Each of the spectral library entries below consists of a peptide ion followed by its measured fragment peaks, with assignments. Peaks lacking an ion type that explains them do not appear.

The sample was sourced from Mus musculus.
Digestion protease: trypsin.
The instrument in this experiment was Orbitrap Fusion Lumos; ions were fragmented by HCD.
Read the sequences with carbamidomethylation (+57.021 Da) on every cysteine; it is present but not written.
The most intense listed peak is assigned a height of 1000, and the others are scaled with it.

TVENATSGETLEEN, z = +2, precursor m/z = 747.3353
1085.514 [64] [b11-H2O]  990.439 [98] [b10]  973.421 [127] [b10-NH3]  972.431 [242] [b10-H2O]  889.383 [118] [b9]
878.372 [98] [y8]  872.377 [69] [b9-NH3]  871.379 [68] [b9-H2O]  686.304 [79] [b7-NH3]  685.309 [82] [b7-H2O]
605.280 [100] [y5]  599.270 [148] [b6-NH3]  598.285 [75] [b6-H2O]  515.245 [251] [b5]  504.233 [83] [y4]
497.234 [84] [b5-H2O]  444.213 [107] [b4]  391.147 [117] [y3]  373.134 [242] [y3-H2O]  372.177 [62] [LEE internal]
344.182 [131] [ETL internal]  343.159 [81] [VEN internal]  330.166 [93] [b3]  288.120 [61] [GET internal]  262.101 [295] [y2]
244.093 [1000] [y2-H2O]  201.123 [386] [b2]  173.129 [470] [a2]  133.061 [907] [y1]
Match confidence: high

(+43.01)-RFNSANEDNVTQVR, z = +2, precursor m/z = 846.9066
1493.697 [39] [y13]  1232.585 [37] [y11]  1091.455 [46] [b9]  1074.510 [33] [y9]  977.404 [79] [b8]
838.392 [1000] [precursor-NH3²⁺]  831.429 [48] [y7]  716.404 [162] [y6]  200.114 [35] [b1]  175.119 [108] [y1]
Match confidence: fairly high

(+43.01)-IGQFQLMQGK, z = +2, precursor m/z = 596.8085
1036.526 [718] [y9]  1019.502 [165] [y9-NH3]  851.445 [573] [y7]  704.378 [244] [y6]  687.353 [175] [y6-NH3]
576.317 [322] [y5]  463.231 [389] [y4]  417.712 [69] [y7-NH3²⁺]  342.177 [123] [b3]  332.194 [260] [y3]
325.152 [96] [b3-NH3]  315.167 [236] [y3-NH3]  314.182 [124] [a3]  276.133 [137] [QF internal]  214.118 [152] [b2]
204.134 [288] [y2]  186.088 [202] [GQ internal]  157.097 [510] [b1]  147.113 [97] [y1]  129.102 [1000] [a1]
120.081 [92] [F immonium]
Match confidence: fairly high